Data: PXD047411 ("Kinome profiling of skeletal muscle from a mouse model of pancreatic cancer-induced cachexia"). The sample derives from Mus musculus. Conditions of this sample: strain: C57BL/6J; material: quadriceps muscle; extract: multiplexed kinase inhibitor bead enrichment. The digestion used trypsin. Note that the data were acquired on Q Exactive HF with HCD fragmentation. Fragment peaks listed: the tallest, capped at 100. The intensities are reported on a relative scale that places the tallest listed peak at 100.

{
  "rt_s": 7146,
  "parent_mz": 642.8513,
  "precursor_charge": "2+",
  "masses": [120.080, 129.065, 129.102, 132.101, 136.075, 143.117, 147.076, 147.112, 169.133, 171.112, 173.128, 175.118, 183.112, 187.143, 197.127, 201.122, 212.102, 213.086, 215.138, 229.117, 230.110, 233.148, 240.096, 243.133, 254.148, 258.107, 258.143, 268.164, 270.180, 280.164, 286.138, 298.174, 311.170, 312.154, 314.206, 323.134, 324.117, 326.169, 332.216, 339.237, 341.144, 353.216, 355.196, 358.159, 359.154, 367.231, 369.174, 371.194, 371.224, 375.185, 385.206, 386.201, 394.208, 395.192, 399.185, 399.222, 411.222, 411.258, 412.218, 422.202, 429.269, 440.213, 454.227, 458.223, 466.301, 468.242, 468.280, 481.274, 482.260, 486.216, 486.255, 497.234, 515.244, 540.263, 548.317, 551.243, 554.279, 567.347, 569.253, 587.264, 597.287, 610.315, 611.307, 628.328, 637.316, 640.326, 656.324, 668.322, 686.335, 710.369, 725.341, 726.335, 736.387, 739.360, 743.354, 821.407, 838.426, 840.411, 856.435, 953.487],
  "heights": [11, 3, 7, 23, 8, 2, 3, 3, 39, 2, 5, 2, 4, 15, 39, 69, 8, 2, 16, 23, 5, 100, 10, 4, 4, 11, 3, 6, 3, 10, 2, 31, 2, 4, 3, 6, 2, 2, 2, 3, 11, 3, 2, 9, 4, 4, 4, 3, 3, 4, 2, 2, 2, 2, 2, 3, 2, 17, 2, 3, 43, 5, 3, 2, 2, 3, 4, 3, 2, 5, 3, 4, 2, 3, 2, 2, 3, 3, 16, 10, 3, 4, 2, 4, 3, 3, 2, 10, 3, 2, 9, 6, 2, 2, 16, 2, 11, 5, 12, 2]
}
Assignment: DIEQTVGLPVTL
Posterior probability: 0.99
Mods: none
Calculated monoisotopic mass: 1283.6973 Da
Intensity explained: 74%
Cleavages seen: 10 of 11
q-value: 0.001
Source protein: Titin (Ttn, A2ASS6)
Location: 7071-7082
Organism: Mus musculus
Observed mass: 1283.688 Da
Specificity: one end was not made by the enzyme
Fragment matches:
y2 233.15
a2 201.12
y4 429.27
internal PV 197.13
internal PV-CO 169.13
internal PVT 298.17
b2 229.12
y1 132.10
y4-H2O 411.26
b5-H2O 569.25
b7 743.35
y2-H2O 215.14
b8 856.44
internal EQ 258.11
b8-H2O 838.43
internal EQT-H2O 341.14
b5 587.26
b6-H2O 668.32
internal EQ-H2O 240.10
internal PVT-H2O 280.16
b3 358.16
b7-H2O 725.34
internal QT-H2O 212.10
internal GLP 268.16
b4 486.22
internal QT 230.11
internal VGLP 367.23
internal IE 243.13
internal EQT 359.15
internal TVGL 371.22
internal TVG 258.14
b6 686.34
internal VGL 270.18
y3-H2O 314.21
y3 332.22
internal QTVG 386.20
a4 458.22
internal GL-CO 143.12
b9 953.49
internal GL 171.11